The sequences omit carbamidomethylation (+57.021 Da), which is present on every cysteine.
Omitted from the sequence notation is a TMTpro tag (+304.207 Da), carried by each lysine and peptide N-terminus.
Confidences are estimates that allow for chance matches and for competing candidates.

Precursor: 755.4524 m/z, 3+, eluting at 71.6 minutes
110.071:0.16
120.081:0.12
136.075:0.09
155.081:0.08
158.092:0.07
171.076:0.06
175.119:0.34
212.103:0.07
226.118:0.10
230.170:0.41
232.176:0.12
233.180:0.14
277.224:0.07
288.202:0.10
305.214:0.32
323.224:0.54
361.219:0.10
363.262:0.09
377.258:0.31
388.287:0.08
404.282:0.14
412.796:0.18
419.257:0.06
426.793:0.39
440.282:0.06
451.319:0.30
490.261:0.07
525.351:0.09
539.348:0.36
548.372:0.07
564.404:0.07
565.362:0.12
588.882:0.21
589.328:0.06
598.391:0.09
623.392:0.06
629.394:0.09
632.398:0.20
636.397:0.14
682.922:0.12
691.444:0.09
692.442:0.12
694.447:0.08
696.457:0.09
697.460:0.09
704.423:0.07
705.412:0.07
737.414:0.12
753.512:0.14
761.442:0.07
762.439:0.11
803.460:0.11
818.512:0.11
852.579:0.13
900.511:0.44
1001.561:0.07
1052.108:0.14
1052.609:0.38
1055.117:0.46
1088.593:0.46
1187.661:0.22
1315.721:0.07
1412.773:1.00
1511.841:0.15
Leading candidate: not identified
Neutral mass: 2263.335 Da

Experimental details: The sample comes from Homo sapiens. For digestion, trypsin was used. Data were collected with HCD fragmentation on Orbitrap Exploris 480.